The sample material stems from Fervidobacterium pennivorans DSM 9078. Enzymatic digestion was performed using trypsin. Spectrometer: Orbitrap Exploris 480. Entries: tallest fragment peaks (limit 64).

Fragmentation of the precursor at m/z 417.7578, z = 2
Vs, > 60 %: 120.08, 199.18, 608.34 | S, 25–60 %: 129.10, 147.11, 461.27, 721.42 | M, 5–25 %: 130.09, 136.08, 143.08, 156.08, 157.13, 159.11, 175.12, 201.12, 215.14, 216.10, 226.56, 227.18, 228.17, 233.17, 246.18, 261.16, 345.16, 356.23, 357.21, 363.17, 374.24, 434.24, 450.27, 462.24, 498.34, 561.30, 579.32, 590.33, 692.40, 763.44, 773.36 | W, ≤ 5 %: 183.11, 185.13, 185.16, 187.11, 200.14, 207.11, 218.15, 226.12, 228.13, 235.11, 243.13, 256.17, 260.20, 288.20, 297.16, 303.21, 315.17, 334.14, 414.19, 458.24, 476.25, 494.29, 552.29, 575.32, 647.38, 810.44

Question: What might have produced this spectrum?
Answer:
1. ILFSQVK (confidence 99%)

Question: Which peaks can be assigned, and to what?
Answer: 120.08 imm(F), 129.10 y1-H2O+, 130.09 y1-NH3+, 147.11 y1+, 199.18 a2+, 200.14 QV-CO internal, 207.11 FS-CO internal, 216.10 SQ internal, 227.18 b2+, 228.13 QV internal, 233.17 LF-CO internal, 235.11 FS internal, 246.18 y2+, 261.16 LF internal, 297.16 SQV-H2O internal, 315.17 SQV internal, 345.16 FSQ-H2O internal, 356.23 b3-H2O+, 363.17 FSQ internal, 374.24 b3+, 461.27 b4+, 462.24 FSQV internal, 476.25 LFSQ internal, 590.33 y5-H2O+, 608.34 y5+, 721.42 y6+